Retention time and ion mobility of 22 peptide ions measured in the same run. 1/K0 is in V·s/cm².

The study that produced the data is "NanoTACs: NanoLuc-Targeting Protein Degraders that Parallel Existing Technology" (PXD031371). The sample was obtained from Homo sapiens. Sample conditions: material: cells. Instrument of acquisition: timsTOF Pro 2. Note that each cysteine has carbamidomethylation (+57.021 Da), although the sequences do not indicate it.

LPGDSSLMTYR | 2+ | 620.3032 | 67.2 min | 0.909
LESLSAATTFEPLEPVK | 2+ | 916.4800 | 93.3 min | 1.113
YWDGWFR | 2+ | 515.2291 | 89.0 min | 0.823
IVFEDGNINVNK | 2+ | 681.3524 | 68.3 min | 0.924
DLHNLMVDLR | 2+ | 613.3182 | 82.7 min | 0.918
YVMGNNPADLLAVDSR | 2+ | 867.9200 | 90.0 min | 1.036
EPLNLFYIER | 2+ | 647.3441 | 93.0 min | 0.924
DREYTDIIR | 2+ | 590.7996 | 51.6 min | 0.890
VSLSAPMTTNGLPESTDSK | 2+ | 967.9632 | 74.0 min | 1.087
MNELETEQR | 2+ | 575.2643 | 37.1 min | 0.852
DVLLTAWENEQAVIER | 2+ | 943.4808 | 104.4 min | 1.115
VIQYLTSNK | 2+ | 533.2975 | 47.2 min | 0.843
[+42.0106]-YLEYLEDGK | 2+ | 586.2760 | 44.7 min | 0.883
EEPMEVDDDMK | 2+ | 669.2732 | 53.8 min | 0.933
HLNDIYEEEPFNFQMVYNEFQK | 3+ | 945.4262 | 106.5 min | 0.982
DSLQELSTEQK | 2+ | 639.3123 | 50.1 min | 0.910
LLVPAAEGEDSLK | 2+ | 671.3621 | 68.9 min | 0.964
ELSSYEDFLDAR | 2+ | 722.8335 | 88.4 min | 0.969
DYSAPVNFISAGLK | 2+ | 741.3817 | 95.3 min | 0.973
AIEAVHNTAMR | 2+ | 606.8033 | 35.5 min | 0.905
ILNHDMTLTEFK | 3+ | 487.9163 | 69.3 min | 0.762
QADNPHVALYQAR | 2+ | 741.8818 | 44.1 min | 0.989